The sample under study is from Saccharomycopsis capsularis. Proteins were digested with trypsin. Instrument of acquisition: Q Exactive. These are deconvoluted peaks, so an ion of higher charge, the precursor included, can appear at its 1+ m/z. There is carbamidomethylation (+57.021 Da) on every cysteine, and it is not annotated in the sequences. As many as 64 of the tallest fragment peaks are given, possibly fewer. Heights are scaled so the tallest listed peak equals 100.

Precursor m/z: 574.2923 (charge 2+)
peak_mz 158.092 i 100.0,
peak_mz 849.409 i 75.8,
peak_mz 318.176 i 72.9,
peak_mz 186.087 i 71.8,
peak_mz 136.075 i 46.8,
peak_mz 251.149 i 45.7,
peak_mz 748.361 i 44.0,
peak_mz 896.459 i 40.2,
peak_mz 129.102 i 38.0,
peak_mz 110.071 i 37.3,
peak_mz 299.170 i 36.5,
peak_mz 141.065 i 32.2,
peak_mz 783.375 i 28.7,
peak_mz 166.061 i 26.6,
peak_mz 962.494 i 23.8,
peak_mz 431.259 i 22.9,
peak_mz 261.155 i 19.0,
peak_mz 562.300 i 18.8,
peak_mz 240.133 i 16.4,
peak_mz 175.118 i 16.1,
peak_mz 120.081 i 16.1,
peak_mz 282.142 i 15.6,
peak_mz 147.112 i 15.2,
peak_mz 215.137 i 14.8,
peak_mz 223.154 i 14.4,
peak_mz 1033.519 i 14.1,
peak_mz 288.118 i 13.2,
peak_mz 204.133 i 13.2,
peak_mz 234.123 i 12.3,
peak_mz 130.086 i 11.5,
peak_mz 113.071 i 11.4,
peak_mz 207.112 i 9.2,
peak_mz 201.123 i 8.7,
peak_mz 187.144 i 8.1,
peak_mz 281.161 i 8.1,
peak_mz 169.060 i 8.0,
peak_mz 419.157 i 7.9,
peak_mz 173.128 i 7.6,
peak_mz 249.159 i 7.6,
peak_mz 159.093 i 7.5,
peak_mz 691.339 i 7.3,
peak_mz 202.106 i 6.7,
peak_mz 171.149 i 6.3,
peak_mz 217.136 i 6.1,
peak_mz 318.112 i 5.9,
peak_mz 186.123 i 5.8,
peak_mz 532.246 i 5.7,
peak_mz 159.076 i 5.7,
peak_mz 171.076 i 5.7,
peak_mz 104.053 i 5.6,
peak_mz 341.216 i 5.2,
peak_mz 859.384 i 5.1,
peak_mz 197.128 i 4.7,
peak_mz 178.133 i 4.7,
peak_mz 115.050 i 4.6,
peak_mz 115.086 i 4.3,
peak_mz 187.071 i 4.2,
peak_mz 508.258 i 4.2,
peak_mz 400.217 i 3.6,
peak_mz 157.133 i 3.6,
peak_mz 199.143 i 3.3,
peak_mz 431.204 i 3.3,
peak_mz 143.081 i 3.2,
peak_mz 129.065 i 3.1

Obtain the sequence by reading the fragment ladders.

The precursor, m/z 574.2923 with charge state 2+, has neutral mass 1146.570 Da.

y series read C-terminus first; origin at water plus a proton (19.018):
y1 147.112: +128.094 = K
y2 204.133: +57.021 = G
y3 261.155: +57.022 = G
y4 318.176: +57.021 = G
y5 431.259: +113.083 = L/I
y6 562.300: +131.041 = M
y7 691.339: +129.039 = E
y8 748.361: +57.022 = G
y9 849.409: +101.048 = T
y10 962.494: +113.085 = L/I
What remains between the final y ion and the whole peptide (MH+)? 185.08 = a gap, perhaps A + N, or G + Q

b series from the N-terminal end, starting value H+ (1.007):
b2 186.087: +185.080 = a gap, perhaps A + N, or G + Q
b3 299.170: +113.083 = L/I
b4 400.217: +101.047 = T

Result: [185.080 Da]LTGEMLGGGK, incomplete where a mass is shown. L is written for L/I.

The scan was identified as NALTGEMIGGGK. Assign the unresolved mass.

NA weighs 185.080, for the gap of 185.080.
The peptide's calculated mass is 1146.570 Da.

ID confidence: firm
What each peak is: 104.053 -> imm(M) | 115.050 -> internal GG | 129.102 -> y1-H2O | 130.086 -> y1-NH3 | 141.065 -> internal TG-H2O | 147.112 -> y1 | 158.092 -> a2 | 159.076 -> internal TG | 159.093 -> a2 13C | 169.060 -> b2-NH3 | 186.087 -> b2 | 186.123 -> y2-H2O | 187.071 -> internal GE | 187.144 -> internal LT-CO | 197.128 -> internal LT-H2O | 204.133 -> y2 | 215.137 -> internal LT | 261.155 -> y3 | 281.161 -> b3-H2O | 282.142 -> b3-NH3 | 288.118 -> internal TGE | 299.170 -> b3 | 318.112 -> internal GEM | 318.176 -> y4 | 400.217 -> b4 | 419.157 -> internal TGEM | 431.259 -> y5 | 562.300 -> y6 | 691.339 -> y7 | 748.361 -> y8 | 849.409 -> y9 | 962.494 -> y10